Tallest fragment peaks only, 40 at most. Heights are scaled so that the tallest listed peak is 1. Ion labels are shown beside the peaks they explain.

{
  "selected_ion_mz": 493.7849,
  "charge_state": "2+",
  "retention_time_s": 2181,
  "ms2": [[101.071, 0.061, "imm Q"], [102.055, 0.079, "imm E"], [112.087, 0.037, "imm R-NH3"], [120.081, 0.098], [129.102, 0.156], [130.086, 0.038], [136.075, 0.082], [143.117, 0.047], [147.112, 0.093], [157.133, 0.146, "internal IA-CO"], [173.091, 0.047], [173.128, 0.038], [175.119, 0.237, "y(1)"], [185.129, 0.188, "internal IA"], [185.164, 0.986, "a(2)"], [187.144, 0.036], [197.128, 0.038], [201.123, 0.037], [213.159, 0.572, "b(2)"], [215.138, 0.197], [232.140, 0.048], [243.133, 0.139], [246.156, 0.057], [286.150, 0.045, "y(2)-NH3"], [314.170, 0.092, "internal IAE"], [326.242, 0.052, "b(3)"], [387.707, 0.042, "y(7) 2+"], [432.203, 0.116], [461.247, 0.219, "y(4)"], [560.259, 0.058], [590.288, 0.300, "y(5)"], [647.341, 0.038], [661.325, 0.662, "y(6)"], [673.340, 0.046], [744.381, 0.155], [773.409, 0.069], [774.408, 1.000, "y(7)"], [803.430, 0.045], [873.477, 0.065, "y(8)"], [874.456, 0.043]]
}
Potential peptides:
#1 LVIAESAQR: high, 99%
Modified residues: none | Chemical formula: C42H75N13O14 | Precursor mass error: -0.4 ppm | Matched intensity: 74% | Bond coverage: 6 of 8 | Observed mass: 985.555 Da

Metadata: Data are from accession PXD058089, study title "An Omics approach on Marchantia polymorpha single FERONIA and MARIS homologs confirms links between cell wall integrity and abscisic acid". The sample originates from Marchantia polymorpha. The study compares Marchantia polymorpha knock-down mutants of the FERONIA homolog (Mpfer-1) and the MARIS homolog (Mpmri-1) with wild-type Tak-1 and Tak-2 by transcriptomics and proteomics. It asks how these cell wall integrity components regulate defense and abscisic acid responses. The sample: run type: fraction series; material: thallus with rhizoids; pooled conditions: Tak-1, Tak-2, Mpfer-1, Mpmri-1; extract: strong cation exchange fractionation; fraction: SCX fraction 6. The peptides come from proteins digested with trypsin. MS/MS on Q Exactive Plus, fragmentation by HCD.